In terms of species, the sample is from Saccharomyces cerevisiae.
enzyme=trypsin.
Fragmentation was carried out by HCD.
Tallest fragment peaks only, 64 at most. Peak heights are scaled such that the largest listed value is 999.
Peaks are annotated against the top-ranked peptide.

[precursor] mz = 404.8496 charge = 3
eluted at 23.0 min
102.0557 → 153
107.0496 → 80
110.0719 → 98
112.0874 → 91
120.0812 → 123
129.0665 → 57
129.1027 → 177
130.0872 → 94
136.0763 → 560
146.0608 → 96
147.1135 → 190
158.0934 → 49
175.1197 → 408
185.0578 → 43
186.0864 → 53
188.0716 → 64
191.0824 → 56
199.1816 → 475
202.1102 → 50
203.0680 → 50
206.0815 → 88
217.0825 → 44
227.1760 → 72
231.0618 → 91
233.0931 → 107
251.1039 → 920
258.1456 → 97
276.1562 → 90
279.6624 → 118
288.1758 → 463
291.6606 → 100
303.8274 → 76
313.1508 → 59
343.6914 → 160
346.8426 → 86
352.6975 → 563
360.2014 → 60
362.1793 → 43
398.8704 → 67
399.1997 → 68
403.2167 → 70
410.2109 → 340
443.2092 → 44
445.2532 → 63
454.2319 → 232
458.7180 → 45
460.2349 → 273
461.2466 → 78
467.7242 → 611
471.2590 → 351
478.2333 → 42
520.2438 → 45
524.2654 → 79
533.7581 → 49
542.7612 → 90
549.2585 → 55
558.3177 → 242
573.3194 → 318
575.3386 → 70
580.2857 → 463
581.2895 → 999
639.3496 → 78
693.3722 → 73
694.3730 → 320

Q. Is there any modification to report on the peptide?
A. No, nothing to report.

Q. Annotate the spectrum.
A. 102.0557 E immonium, 112.0874 R-NH3 immonium, 120.0812 F immonium, 136.0763 Y immonium, 158.0934 y1-NH3, 175.1197 y1, 203.0680 internal-DD-CO, 231.0618 internal-DD, 251.1039 a2, 279.6624 y4-NH3++, 288.1758 y4++, 343.6914 y5-H2O++, 352.6975 y5++, 410.2109 y6++, 458.7180 y7-H2O++, 467.7242 y7++, 549.2585 y8++, 558.3177 y4-NH3, 575.3386 y4

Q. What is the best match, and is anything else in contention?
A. DYDDEPFRR
Confidence: 99%
Other possibilities: none found

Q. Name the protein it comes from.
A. ATP-dependent RNA helicase MSS116, mitochondrial (MSS116, P15424), residues 631 to 639.

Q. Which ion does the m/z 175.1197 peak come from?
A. The peak at m/z 175.1197 is assigned to y1, which represents the last residue (R), charge 1+.